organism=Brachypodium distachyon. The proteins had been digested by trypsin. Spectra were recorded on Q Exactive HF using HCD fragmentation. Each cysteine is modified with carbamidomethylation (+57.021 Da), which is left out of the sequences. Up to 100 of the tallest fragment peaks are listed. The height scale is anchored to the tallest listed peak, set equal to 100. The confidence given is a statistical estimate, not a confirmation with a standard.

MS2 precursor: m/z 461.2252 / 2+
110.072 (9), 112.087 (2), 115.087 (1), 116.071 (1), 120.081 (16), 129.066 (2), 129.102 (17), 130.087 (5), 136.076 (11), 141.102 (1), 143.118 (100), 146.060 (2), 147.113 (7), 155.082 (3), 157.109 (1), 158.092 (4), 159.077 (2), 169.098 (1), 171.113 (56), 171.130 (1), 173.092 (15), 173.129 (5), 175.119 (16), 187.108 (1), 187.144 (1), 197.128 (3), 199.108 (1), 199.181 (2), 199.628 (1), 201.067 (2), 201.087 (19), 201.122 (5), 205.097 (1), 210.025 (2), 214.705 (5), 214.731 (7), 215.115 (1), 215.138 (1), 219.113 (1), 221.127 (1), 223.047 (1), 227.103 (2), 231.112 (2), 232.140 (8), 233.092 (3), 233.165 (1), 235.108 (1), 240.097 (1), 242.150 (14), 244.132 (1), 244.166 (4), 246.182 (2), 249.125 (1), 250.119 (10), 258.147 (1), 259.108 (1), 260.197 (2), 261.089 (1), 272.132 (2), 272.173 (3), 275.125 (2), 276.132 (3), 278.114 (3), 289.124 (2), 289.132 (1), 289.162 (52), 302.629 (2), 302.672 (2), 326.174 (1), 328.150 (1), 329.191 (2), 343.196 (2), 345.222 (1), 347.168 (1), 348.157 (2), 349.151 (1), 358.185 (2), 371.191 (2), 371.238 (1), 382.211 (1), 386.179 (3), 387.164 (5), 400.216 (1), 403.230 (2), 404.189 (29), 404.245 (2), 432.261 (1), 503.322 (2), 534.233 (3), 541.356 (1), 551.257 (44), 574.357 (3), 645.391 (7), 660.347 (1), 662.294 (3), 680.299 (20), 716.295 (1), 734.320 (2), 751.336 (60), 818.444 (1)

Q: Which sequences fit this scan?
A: AVAEFN(+0.98)GGR, probability 99%

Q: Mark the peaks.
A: 175.119 y_1, 232.140 y_2, 289.162 y_3, 404.189 y_4, 551.257 y_5, 276.132 y_5 2+, 680.299 y_6, 751.336 y_7, 171.113 b_2, 242.150 b_3, 371.191 b_4, 157.109 y_1-H2O, 158.092 y_1-NH3, 215.115 y_2-NH3, 386.179 y_4-H2O, 387.164 y_4-NH3, 534.233 y_5-NH3, 662.294 y_6-H2O, 143.118 a_2, 343.196 a_4, 173.092 internal-AE-CO, 201.087 internal-AE, 348.157 internal-AEF, 112.087 imm(R-NH3), 120.081 imm(F)

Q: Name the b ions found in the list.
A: b2, b3 and b4.

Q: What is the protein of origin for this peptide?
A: HTH La-type RNA-binding domain-containing protein (LOC100831659, I1I957), residues 261 to 269.

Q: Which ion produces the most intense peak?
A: m/z 143.118 = a_2; the first 2 residues (AV), charge 1+, minus CO.

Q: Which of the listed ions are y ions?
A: y1, y2, y3, y4, y5, y6 and y7.